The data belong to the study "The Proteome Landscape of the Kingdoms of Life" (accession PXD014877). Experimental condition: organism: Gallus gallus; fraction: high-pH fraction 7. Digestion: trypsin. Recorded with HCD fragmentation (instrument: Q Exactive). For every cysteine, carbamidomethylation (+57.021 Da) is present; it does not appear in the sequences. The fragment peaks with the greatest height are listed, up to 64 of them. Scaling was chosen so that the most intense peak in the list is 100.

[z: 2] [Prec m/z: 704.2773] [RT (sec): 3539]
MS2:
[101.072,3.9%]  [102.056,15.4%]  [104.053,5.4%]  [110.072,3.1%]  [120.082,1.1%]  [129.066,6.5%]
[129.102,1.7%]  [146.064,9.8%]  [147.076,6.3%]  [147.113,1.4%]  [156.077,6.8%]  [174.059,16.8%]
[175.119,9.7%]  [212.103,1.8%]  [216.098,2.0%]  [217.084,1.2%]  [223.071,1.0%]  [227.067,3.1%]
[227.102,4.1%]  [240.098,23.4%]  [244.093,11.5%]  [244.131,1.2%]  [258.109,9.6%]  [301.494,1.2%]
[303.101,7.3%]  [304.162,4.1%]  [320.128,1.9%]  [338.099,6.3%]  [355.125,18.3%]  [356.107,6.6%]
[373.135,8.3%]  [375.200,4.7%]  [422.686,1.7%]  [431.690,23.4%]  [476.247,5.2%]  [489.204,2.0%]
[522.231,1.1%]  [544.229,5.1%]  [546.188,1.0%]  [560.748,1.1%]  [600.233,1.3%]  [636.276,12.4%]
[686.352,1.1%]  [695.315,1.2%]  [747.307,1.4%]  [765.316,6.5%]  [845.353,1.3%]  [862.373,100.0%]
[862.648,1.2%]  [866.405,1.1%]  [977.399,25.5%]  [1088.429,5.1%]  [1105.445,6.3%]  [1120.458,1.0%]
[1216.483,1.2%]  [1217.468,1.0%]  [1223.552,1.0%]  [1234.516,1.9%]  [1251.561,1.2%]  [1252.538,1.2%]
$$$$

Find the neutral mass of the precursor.
From (m/z − 1.00728) × 2 we get 1406.540 Da.

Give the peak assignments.
175.119 = y1 +R; 304.162 = y2 +E; 375.200 = y3 +A; 476.247 = y4 +T; 636.276 = y5 +C; 765.316 = y6 +E; 862.373 = y7 +P; 431.690 = y7++; 977.399 = y8 +D; 489.204 = y8++; 174.059 = b1 +[Acetyl]-M; 303.101 = b2 +E; 546.188 = b4 +QD; 747.307 = y6-H2O; 845.353 = y7-NH3; 422.686 = y7-H2O++; 1088.429 = y9-NH3; 544.229 = y9-H2O++; 1216.483 = y10-H2O; 1217.468 = y10-NH3; 146.064 = a1; 216.098 = internal-QD-CO; 227.102 = internal-PE; 240.098 = internal-EQ-H2O; 244.093 = internal-QD; 258.109 = internal-EQ; 355.125 = internal-EQD-H2O; 373.135 = internal-EQD; 101.072 = imm. Q; 102.056 = imm. E; 104.053 = imm. M

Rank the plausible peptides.
[Acetyl]-MEQDPECTAER (99%)

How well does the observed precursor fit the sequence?
A theoretical m/z of 704.2794 puts the error at -3.0 ppm.